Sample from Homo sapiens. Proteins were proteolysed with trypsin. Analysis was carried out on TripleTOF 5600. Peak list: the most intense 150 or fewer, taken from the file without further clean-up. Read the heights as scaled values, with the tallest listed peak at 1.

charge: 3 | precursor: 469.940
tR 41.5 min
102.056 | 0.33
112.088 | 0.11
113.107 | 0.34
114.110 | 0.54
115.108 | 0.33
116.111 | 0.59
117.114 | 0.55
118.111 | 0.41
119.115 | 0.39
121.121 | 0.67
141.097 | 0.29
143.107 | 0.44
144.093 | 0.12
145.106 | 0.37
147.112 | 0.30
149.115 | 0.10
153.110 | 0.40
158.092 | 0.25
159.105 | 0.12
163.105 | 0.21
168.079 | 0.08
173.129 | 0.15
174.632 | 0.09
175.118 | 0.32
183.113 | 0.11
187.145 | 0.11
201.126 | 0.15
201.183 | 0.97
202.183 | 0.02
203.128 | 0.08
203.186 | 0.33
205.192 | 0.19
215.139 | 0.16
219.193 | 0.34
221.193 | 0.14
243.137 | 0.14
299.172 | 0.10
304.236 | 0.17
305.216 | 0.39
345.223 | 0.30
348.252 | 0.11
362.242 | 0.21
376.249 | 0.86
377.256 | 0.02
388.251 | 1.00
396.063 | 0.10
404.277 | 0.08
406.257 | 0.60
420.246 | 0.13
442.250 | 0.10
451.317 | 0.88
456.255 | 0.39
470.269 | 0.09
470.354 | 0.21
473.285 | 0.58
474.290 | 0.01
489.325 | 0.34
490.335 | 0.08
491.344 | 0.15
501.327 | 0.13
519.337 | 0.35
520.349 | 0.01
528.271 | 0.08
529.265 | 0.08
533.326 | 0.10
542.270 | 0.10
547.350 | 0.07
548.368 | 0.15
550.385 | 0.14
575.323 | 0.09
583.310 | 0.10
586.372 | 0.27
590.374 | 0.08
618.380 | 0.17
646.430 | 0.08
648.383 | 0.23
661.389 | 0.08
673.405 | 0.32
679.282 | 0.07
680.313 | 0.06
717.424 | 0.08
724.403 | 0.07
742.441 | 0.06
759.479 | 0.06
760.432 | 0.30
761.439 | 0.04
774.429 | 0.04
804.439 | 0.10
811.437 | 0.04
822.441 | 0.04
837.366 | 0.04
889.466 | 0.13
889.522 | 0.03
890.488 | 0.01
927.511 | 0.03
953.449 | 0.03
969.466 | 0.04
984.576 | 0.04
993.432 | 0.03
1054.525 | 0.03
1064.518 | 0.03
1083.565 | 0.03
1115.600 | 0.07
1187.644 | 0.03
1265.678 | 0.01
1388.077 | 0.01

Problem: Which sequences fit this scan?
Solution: [+304.2054]-TLESSIQGLR (confidence 99%)

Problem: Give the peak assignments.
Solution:
y1 +R: 175.118
y3 +GL: 345.223
y4 +Q: 473.285
y5 +I: 586.372
y6 +S: 673.405
y7 +S: 760.432
y8 +E: 889.466
b1 +[+304.2054]-T: 406.257
b2 +L: 519.337
b3 +E: 648.383
b5 +SS: 822.441
y1-NH3: 158.092
y4-NH3: 456.255
b2-H2O: 501.327
b5-H2O: 804.439
a2: 491.344
internal IQG: 299.172
imm(E): 102.056
imm(R-NH3): 112.088
reporter ion: 113.107
reporter ion: 114.110
reporter ion: 115.108
reporter ion: 116.111
reporter ion: 117.114
reporter ion: 118.111
reporter ion: 119.115
reporter ion: 121.121
y4 isotope: 474.290
y7 isotope: 761.439

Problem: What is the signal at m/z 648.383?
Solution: What appears at m/z 648.383 is b3, namely the first 3 residues (TLE), charge 1+.